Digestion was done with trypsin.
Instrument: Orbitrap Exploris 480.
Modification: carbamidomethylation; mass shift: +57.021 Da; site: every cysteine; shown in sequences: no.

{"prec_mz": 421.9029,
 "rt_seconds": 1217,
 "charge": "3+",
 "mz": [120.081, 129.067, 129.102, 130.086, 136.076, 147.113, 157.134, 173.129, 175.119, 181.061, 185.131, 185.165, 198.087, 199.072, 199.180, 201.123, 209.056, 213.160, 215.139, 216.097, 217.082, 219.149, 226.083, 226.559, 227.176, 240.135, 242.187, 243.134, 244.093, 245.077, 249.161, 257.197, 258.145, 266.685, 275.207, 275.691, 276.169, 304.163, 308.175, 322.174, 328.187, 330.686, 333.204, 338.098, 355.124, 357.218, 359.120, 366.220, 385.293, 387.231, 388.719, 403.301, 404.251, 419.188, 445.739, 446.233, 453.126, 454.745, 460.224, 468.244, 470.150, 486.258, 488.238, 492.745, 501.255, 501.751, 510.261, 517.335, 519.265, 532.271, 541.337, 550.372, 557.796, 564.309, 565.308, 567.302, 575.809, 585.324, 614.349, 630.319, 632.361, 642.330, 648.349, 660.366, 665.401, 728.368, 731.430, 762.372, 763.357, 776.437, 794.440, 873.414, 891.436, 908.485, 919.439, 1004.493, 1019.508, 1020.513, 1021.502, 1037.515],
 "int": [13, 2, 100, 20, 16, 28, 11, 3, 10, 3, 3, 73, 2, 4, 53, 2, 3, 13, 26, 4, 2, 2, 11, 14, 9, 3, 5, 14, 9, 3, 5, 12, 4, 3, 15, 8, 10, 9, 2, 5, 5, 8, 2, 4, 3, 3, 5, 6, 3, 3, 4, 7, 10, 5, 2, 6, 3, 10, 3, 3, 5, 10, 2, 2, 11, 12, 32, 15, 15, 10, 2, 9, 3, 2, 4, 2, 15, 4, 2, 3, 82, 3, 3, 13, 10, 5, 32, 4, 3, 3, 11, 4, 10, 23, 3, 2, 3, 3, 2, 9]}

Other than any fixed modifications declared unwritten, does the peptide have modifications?
The answer is no.

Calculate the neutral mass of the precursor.
1262.687 Da, found by subtracting 1.00728 from the m/z and multiplying the difference by 3.

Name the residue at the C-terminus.
Lysine, symbol K.

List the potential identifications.
LLENEDFKKK (99%)

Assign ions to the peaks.
imm(F) (120.08), y(1)-H2O (129.10), y(1)-NH3 (130.09), y(1) (147.11), a(2) (199.18), b(2) (227.18), y(2)-H2O (257.20), y(2) (275.21), y(4)++ (275.69), y(5)++ (333.20), internal NED (359.12), y(3)-H2O (385.29), y(6)-H2O++ (388.72), y(3) (403.30), y(7)-H2O++ (445.74), y(7)-NH3++ (446.23), y(7)++ (454.75), y(8)-H2O++ (510.26), y(8)++ (519.27), y(4) (550.37), y(9)-NH3++ (567.30), y(9)++ (575.81), y(5) (665.40), y(6)-H2O (776.44), y(6) (794.44), y(7) (908.49), y(8)-H2O (1019.51), y(8)-NH3 (1020.51), y(8) (1037.52)
Likely interfering peptide: ALKLDER, charge 2, m/z 422.75; its peaks: y(1) (175.12), y(2) (304.16), y(3) (419.19), y(4) (532.27), b(5) (541.34), y(5) (660.37)